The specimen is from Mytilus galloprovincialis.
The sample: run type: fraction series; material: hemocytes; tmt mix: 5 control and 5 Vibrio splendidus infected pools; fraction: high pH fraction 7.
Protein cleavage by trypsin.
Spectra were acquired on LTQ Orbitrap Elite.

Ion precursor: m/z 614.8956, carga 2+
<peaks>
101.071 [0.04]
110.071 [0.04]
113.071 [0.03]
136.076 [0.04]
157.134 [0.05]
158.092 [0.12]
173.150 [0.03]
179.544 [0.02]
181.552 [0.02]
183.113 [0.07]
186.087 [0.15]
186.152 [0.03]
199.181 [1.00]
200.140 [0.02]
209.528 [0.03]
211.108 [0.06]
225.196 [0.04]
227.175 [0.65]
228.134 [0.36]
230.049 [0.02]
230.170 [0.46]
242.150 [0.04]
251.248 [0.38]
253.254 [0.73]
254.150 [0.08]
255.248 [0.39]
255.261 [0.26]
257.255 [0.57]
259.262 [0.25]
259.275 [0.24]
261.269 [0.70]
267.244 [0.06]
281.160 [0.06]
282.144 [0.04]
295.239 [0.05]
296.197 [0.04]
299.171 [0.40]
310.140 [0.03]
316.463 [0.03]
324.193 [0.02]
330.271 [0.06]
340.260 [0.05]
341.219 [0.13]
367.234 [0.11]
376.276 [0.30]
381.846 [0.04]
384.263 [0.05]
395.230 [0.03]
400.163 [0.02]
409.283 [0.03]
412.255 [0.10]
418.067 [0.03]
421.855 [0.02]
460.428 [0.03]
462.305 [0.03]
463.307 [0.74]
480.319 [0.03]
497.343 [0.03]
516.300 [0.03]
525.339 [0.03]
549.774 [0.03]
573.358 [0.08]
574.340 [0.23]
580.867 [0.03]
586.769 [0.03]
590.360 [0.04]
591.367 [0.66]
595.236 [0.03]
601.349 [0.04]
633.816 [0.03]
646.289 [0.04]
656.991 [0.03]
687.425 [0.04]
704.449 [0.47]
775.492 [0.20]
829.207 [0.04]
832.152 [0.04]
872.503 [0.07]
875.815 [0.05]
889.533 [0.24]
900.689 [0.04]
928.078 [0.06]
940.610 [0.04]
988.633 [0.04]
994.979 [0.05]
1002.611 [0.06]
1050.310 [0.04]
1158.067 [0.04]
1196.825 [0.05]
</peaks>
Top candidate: ILLNAIQSK[+229.1629] (prob. 50%); or ILLNALQSK[+229.1629] (prob. 50%)
Mass alone cannot separate the I and L versions.
What each peak is for the leading candidate:
ion	m/z
y1 +K[+229.1629]	376.276
y2 +S	463.307
y3 +Q	591.367
y4 +I	704.449
y5 +A	775.492
y6 +N	889.533
y7 +L	1002.611
b2 +IL	227.175
b3 +L	340.260
b5 +NA	525.339
y3-H2O	573.358
y3-NH3	574.340
y4-NH3	687.425
y6-NH3	872.503
a2	199.181
a5	497.343
internal LNA	299.171
internal LLN	341.219
internal LLNA	412.255
Q immonium	101.071
intact tag	230.170